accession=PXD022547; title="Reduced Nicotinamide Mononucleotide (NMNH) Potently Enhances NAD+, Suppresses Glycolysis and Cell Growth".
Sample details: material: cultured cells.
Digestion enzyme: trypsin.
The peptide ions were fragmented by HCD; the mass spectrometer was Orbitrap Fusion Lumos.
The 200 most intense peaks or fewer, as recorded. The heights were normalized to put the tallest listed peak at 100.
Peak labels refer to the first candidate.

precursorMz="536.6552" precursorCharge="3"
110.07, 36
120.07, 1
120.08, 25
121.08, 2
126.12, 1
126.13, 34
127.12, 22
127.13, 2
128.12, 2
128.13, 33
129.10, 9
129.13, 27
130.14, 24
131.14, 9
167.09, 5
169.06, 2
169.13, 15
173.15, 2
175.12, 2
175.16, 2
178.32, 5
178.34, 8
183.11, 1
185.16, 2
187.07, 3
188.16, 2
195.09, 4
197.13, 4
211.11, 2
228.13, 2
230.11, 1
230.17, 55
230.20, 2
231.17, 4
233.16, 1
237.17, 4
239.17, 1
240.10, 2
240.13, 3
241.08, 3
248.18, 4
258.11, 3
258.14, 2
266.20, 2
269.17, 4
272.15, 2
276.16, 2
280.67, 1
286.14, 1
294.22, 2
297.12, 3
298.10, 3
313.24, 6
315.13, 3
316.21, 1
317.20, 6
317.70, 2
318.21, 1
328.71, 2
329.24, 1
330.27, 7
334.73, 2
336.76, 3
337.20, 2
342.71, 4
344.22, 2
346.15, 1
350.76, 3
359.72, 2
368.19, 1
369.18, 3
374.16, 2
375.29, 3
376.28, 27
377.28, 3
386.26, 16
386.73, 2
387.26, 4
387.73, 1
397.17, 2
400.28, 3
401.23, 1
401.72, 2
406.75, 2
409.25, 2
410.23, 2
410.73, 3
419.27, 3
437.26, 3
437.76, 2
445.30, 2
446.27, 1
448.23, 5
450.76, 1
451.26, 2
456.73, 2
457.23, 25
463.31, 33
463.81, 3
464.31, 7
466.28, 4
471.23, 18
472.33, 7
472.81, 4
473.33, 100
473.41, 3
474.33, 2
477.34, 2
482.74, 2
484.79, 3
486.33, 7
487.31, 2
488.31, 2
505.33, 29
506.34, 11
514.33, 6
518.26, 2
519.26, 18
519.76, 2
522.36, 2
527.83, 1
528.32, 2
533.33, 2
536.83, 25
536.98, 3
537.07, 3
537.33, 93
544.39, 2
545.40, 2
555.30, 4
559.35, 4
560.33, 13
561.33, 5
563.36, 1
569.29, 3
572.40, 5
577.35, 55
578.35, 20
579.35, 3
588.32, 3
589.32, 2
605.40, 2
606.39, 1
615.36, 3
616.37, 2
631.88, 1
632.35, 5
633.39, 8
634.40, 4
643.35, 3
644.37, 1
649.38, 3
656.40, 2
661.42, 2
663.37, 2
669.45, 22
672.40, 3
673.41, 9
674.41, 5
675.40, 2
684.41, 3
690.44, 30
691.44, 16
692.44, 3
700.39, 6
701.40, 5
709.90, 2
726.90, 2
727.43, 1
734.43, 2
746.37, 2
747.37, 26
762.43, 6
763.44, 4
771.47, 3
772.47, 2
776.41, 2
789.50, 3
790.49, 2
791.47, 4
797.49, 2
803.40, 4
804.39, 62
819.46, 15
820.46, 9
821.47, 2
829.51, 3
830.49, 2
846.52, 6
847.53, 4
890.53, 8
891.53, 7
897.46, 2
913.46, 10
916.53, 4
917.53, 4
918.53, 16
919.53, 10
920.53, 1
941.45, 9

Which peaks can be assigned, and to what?
376.28 is y1 +K[TMT6plex], 463.31 is y2 +S, 577.35 is y3 +N, 690.44 is y4 +L, 789.50 is y5 +V, 846.52 is y6 +G, 505.33 is b2 +FK[TMT6plex], 633.39 is b3 +Q, 317.20 is b3++, 762.43 is b4 +E, 819.46 is b5 +G, 410.23 is b5++, 918.53 is b6 +V, 445.30 is y2-H2O, 559.35 is y3-H2O, 560.33 is y3-NH3, 280.67 is y3-NH3++, 673.41 is y4-NH3, 488.31 is b2-NH3, 401.23 is b5-H2O++, 401.72 is b5-NH3++, 450.76 is b6-H2O++, 477.34 is a2, 605.40 is a3, 791.47 is a5, 890.53 is a6, 286.14 is int(EGV), 297.12 is int(QEG-H2O), 315.13 is int(QEG), 120.08 is imm F, 230.17 is cleaved tag, 126.12 is reporter, 126.13 is reporter, 127.12 is reporter, 127.13 is reporter, 128.12 is reporter, 128.13 is reporter, 129.13 is reporter, 130.14 is reporter, 131.14 is reporter, 121.08 is imm F M+1, 231.17 is cleaved tag M+1, 317.70 is b3++ M+1, 377.28 is y1 M+1, 464.31 is y2 M+1, 506.34 is b2 M+1, 561.33 is y3-NH3 M+1, 578.35 is y3 M+1, 634.40 is b3 M+1, 674.41 is y4-NH3 M+1, 691.44 is y4 M+1, 692.44 is y4 M+2, 763.44 is b4 M+1, 820.46 is b5 M+1, 847.53 is y6 M+1, 891.53 is a6 M+1, 919.53 is b6 M+1, 920.53 is b6 M+2

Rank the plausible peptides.
  FK[TMT6plex]QEGVLNSK[TMT6plex] - 0.99

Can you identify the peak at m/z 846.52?
Peak m/z 846.52 -> y6: the last 6 residues (GVLNSK), charge 1+.